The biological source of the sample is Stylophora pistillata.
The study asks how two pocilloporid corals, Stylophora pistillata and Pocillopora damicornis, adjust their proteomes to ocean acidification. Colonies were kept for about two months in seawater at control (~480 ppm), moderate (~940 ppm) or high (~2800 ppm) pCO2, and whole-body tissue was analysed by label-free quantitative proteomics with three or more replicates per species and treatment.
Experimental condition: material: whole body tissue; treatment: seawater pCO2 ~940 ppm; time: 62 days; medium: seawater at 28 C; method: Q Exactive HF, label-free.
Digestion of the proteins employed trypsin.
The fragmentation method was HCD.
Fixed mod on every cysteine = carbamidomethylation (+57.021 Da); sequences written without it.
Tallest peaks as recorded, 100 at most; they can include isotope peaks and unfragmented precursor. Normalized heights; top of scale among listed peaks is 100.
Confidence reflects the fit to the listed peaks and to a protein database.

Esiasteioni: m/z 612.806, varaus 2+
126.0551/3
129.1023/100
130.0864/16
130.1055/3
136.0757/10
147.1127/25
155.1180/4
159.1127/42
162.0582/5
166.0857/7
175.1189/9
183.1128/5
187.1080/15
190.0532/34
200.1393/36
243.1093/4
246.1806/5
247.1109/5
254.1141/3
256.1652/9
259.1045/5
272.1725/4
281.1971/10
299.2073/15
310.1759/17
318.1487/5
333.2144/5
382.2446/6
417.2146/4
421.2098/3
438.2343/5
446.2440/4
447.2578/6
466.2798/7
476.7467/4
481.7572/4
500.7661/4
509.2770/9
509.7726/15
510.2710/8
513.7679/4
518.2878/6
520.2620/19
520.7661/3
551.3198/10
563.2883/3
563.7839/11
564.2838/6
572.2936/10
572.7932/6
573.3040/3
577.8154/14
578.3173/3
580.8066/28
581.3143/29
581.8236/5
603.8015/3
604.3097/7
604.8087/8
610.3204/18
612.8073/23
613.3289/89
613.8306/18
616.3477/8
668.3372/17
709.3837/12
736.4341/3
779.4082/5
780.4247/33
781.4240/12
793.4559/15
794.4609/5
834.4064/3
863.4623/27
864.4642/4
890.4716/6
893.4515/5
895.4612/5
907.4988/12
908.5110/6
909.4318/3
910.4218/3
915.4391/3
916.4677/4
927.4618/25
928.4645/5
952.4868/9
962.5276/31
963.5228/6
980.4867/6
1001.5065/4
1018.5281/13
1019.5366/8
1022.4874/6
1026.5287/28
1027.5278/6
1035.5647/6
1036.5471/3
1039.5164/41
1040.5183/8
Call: [Acetyl]-M[Oxidation]QNGGKLQYK, high, 99%
PTMs: acetylation on the N-terminus and oxidation on M1
Elemental formula: C52H85N15O17S
Share of listed intensity explained: 32%
Cleavages seen: 8 of 9
What each peak is: 147.1127 (y1) | 310.1759 (y2) | 438.2343 (y3) | 551.3198 (y4) | 736.4341 (y6) | 793.4559 (y7) | 907.4988 (y8) | 1035.5647 (y9) | 518.2878 (y9++) | 190.0532 (b1) | 915.4391 (b8) | 129.1023 (y1-H2O) | 130.0864 (y1-NH3) | 421.2098 (y3-NH3) | 890.4716 (y8-NH3) | 1018.5281 (y9-NH3) | 509.7726 (y9-NH3++) | 254.1141 (b2-CH4SO) | 162.0582 (a1) | 580.8066 (prec-CH4SO++) | 603.8015 (prec-H2O++) | 612.8073 (prec++) | 136.0757 (Y immonium) | 130.1055 (y1-H2O isotope) | 510.2710 (y9-NH3++ isotope) | 794.4609 (y7 isotope) | 1019.5366 (y9-NH3 isotope)
Further peaks fit a co-eluting peptide: AKVM[Oxidation]AVYNSVK (2+), giving 200.1393 (b2) | 246.1806 (y2) | 299.2073 (b3) | 333.2144 (y3) | 446.2440 (b4) | 447.2578 (y4) | 610.3204 (y5) | 616.3477 (b6) | 709.3837 (y6) | 779.4082 (b7) | 780.4247 (y7) | 893.4515 (b8) | 927.4618 (y8) | 980.4867 (b9) | 1026.5287 (y9)